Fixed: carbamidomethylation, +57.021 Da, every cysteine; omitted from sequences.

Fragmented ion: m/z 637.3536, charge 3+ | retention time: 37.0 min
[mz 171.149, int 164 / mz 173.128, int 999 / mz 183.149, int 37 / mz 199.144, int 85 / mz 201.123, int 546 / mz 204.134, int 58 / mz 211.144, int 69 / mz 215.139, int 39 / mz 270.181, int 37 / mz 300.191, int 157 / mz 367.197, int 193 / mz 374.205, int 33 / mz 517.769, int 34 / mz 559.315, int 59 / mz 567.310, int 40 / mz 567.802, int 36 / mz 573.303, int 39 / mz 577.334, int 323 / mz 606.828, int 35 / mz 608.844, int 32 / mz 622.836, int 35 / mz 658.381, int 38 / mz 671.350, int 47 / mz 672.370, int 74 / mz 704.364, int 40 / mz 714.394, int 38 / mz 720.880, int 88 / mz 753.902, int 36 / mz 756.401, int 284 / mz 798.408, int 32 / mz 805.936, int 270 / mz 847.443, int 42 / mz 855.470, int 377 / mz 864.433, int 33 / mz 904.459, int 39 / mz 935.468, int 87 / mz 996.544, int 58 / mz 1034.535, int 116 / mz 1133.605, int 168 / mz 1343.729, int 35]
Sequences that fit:
#1 TVVVAVEDRVQHPLYGK, almost certain
Chemical formula: C86H140N24O25; Taxon: Frankia alni
Fragment ions:
| m/z | ion |
|---|---|
| 171.149 | internal VV-CO |
| 173.128 | a2 |
| 183.149 | internal PL-CO |
| 199.144 | internal VV |
| 201.123 | b2 |
| 204.134 | y2 |
| 211.144 | internal PL |
| 270.181 | internal VVA |
| 300.191 | b3 |
| 367.197 | y3 |
| 374.205 | internal PLY |
| 577.334 | y5 |
| 606.828 | y10²⁺ |
| 671.350 | y11²⁺ |
| 714.394 | y6 |
| 720.880 | y12²⁺ |
| 756.401 | y13²⁺ |
| 805.936 | y14²⁺ |
| 855.470 | y15²⁺ |

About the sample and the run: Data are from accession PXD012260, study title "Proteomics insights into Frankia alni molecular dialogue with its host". The sample is from Frankia alni ACN14a. Sample conditions: strain: ACN14a. Protein cleavage by trypsin. MS used: Q Exactive.